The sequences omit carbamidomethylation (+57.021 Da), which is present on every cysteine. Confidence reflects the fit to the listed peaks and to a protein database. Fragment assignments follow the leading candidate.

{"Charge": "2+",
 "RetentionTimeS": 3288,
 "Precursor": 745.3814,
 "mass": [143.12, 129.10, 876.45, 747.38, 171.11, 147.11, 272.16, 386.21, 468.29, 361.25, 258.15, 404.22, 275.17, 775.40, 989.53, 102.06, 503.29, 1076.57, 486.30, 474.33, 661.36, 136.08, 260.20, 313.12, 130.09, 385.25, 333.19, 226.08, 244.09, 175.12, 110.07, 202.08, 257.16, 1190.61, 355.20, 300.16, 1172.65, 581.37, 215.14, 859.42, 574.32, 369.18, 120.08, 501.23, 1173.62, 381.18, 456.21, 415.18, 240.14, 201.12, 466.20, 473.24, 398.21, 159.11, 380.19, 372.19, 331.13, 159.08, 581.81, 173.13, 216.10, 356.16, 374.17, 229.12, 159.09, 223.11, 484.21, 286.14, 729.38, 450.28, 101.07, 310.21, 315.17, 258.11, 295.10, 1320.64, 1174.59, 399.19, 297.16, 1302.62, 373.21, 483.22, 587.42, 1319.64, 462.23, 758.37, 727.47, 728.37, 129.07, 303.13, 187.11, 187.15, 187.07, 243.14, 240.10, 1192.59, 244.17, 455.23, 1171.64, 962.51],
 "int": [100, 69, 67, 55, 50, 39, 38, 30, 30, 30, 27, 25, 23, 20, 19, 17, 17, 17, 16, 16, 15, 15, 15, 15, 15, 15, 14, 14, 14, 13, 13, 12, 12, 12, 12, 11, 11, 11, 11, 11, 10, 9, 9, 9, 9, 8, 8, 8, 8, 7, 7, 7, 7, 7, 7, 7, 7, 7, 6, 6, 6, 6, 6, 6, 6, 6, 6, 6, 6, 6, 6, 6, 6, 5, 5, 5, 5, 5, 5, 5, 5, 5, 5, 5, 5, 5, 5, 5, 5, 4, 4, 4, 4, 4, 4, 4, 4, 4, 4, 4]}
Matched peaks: {"y1+": 147.11, "y2+": 275.17, "y3+": 404.22, "y4+": 503.29, "y5+": 574.32, "y6+": 661.36, "y7+": 775.40, "y8+": 876.45, "y9+": 989.53, "y10+": 1076.57, "y11+": 1190.61, "b2+": 171.11, "b3+": 300.16, "b5+": 501.23, "y1-H2O+": 129.10, "y1-NH3+": 130.09, "y2-H2O+": 257.16, "y2-NH3+": 258.15, "y3-H2O+": 386.21, "y7-NH3+": 758.37, "y8-NH3+": 859.42, "y12-NH3+": 1302.62, "b5-H2O+": 483.22, "b5-NH3+": 484.21, "a2+": 143.12, "a3+": 272.16, "a5+": 473.24, "SA internal": 159.08, "SI-CO internal": 173.13, "IT-CO internal": 187.15, "SI internal": 201.12, "NS internal": 202.08, "IT internal": 215.14, "TN internal": 216.10, "EN-H2O internal": 226.08, "VE internal": 229.12, "EQ-H2O internal": 240.10, "IE internal": 243.14, "EN internal": 244.09, "EQ internal": 258.11, "NSI-H2O internal": 297.16, "TNS internal": 303.13, "ENS-H2O internal": 313.12, "NSI internal": 315.17, "ENS internal": 331.13, "NSAV internal": 372.19, "TNSA internal": 374.17, "imm. Q": 101.07, "imm. E": 102.06}
Possible sequences:
#1 GIENSITNSAVEQK (prob. 0.99)
Error: +4.2 ppm
Intensity explained: 64%
Bonds covered: 12 of 13
Residues whose order the peaks leave open: G1-I2

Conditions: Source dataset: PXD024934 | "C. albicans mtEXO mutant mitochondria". The sample was prepared from Candida albicans. Recorded for this sample: material: isolated mitochondria; extract: FASP trypsin digest. The sample was digested using trypsin. Precursors were fragmented using HCD; instrument: LTQ Orbitrap Elite.